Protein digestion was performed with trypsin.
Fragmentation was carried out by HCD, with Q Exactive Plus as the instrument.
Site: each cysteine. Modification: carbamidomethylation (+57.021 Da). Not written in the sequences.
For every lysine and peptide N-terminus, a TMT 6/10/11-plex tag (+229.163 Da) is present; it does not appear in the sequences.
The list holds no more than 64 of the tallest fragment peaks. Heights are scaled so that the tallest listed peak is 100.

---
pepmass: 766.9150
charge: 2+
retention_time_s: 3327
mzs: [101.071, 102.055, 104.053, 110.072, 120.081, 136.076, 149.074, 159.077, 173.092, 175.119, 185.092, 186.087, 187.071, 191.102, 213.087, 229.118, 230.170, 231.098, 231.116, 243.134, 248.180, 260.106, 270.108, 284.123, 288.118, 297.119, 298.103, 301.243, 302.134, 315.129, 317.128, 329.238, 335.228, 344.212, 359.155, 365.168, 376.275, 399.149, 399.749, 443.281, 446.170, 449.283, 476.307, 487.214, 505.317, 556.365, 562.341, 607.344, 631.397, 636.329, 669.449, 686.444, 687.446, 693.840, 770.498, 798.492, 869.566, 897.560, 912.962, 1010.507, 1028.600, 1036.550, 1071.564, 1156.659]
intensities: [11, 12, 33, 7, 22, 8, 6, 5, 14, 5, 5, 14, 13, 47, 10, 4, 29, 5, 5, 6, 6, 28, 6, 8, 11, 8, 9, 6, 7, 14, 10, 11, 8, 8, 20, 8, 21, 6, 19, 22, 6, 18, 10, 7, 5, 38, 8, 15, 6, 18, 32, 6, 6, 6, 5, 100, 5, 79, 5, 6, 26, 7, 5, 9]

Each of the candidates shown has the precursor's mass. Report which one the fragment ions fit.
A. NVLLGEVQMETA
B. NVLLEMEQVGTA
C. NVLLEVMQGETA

Candidate C. In terms of matched b and y ions, the counts are 5 for A, 6 for B and 9 for C.

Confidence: 0.99
Ion assignments: 101.071 [imm Q] | 102.055 [imm E] | 104.053 [imm M] | 159.077 [int GE-CO] | 173.092 [y2-H2O] | 186.087 [int QG] | 187.071 [int GE] | 191.102 [y2] | 213.087 [int ET-H2O] | 229.118 [int EV] | 230.170 [whole tag] | 231.098 [int ET] | 231.116 [int VM] | 243.134 [int LE] | 260.106 [int MQ] | 270.108 [int GET-H2O] | 288.118 [int GET] | 297.119 [int QGE-H2O] | 302.134 [y3-H2O] | 315.129 [int QGE] | 317.128 [int MQG] | 344.212 [b1] | 359.155 [y4-H2O] | 443.281 [b2] | 446.170 [int MQGE] | 487.214 [y5-H2O] | 556.365 [b3] | 669.449 [b4] | 770.498 [a5] | 798.492 [b5] | 869.566 [a6] | 897.560 [b6] | 1028.600 [b7] | 1156.659 [b8]